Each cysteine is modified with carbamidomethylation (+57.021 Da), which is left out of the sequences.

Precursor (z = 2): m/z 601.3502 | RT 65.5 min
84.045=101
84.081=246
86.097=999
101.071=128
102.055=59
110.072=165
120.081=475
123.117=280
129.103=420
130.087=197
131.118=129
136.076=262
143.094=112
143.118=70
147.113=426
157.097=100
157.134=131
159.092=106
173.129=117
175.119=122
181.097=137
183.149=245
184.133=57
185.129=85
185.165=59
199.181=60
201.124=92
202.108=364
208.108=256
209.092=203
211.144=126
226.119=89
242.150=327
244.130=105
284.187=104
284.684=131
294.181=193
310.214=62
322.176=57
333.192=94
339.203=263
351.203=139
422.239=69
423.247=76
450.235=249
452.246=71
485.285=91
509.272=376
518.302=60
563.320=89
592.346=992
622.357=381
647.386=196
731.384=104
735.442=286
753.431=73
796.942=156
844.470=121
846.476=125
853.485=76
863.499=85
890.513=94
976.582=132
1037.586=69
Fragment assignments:
y1 147.113
y2 294.181
y3 351.203
y4 452.246
y5 509.272
y6 622.357
y7 735.442
y8 863.499
y9 976.582
b2 226.119
b3 339.203
y1-H2O 129.103
y1-NH3 130.087
y3-H2O 333.192
y8-NH3 846.476
y8-H2O++ 423.247
b2-H2O 208.108
b2-NH3 209.092
b3-NH3 322.176
b4-NH3 450.235
b5-NH3 563.320
b9-H2O 890.513
b10-H2O 1037.586
a1 101.071
precursor-H2O++ 592.346
internal PL-CO 183.149
internal PL 211.144
internal LQ 242.150
Imm-Q-NH3 84.045
Imm-K-NH3 84.081
Imm-L/I 86.097
Imm-F 120.081
Candidate peptides:
1. QPLQILGTGFK - confident, 99%
Mods: none
Share of listed intensity explained: 68%
Bonds covered: 9 of 10
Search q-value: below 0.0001
Order not shown by the fragments: Q1-P2

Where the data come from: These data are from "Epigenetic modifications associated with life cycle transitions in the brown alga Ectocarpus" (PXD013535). The biological material was derived from Ectocarpus siliculosus. Sample details: strain: Ec32; material: histones from isolated nuclei; extract: acid-extracted histones, SDS-PAGE gel band, protease digest. The peptides come from proteins digested with trypsin. Recorded with HCD fragmentation (instrument: Q Exactive HF-X).